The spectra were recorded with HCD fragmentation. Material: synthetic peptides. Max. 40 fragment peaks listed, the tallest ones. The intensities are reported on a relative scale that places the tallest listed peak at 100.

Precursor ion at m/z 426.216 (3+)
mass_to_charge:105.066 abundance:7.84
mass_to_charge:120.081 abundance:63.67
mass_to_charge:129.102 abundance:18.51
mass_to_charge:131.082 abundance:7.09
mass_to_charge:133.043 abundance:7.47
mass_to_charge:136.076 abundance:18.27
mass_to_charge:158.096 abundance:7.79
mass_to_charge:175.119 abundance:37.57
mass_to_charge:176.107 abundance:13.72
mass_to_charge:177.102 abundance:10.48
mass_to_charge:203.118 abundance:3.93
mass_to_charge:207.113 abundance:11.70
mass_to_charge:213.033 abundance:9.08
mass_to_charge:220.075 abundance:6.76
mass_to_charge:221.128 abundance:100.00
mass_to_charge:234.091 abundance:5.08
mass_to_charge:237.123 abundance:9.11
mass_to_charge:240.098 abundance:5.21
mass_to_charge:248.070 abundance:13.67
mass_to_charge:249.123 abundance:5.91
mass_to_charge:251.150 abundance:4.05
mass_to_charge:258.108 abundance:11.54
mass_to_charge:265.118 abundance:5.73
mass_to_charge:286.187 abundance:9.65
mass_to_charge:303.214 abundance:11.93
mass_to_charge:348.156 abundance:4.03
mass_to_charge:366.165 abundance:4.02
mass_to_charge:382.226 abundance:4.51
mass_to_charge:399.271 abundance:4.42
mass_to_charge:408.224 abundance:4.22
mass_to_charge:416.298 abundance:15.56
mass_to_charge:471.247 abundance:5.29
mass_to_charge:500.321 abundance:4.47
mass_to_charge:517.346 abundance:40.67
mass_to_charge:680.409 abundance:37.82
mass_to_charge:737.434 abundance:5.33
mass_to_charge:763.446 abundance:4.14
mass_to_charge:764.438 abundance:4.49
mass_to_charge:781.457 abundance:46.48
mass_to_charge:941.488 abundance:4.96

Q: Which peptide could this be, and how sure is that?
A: TFSC(cam)TYTLKR [99%]

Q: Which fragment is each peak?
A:
175.12: y1
303.21: y2
416.30: y3
517.35: y4
680.41: y5
781.46: y6
941.49: y7
471.25: y7++
249.12: b2
286.19: y2-NH3
399.27: y3-NH3
500.32: y4-NH3
763.45: y6-H2O
382.23: y6-H2O++
221.13: a2
220.08: int(SC(cam)-CO)
237.12: int(TY-CO)
248.07: int(SC(cam))
265.12: int(TY)
348.16: int(TYT-H2O)
366.17: int(TYT)
120.08: Imm-F
133.04: Imm-C(cam)
136.08: Imm-Y

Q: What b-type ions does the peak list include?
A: b2.

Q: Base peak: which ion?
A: The peak at m/z 221.128 is assigned to a2, which represents the first 2 residues (TF), charge 1+, minus CO.

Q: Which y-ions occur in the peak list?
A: y1, y2, y3, y4, y5, y6 and y7.